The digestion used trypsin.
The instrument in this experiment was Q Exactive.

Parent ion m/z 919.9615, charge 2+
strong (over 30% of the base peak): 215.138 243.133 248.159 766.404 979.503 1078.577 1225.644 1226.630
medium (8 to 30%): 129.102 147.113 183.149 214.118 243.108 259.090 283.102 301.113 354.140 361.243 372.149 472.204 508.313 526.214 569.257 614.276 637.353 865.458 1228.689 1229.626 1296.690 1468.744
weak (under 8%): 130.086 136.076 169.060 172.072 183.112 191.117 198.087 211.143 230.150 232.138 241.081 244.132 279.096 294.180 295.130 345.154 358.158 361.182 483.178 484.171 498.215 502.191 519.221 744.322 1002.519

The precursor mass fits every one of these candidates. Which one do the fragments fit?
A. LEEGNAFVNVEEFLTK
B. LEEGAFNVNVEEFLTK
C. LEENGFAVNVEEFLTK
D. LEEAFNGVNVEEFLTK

A
b and y ions matched in the spectrum: 13 for A, 10 for B, 11 for C and 10 for D.

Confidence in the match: firm
Matched peaks: b(2)+ at 243.133 | a(2)+ at 215.138 | y(10)+ at 1225.644 | y(8)+ at 979.503 | y(9)+ at 1078.577 | y(2)+ at 248.159 | y(6)+ at 766.404 | EGN internal at 301.113 | EGN-H2O internal at 283.102 | y(4)+ at 508.313 | b(5)-NH3+ at 526.214 | y(11)+ at 1296.690 | y(3)+ at 361.243 | y(5)+ at 637.353 | GNA internal at 243.108 | y(1)-H2O+ at 129.102 | y(1)+ at 147.113 | y(7)+ at 865.458 | EE internal at 259.090 | b(6)+ at 614.276 | NVEE internal at 472.204 | VN internal at 214.118 | EGNA internal at 372.149 | y(2)-H2O+ at 230.150 | y(1)-NH3+ at 130.086 | EE-H2O internal at 241.081 | b(7)-NH3+ at 744.322 | VEE internal at 358.158 | GN internal at 172.072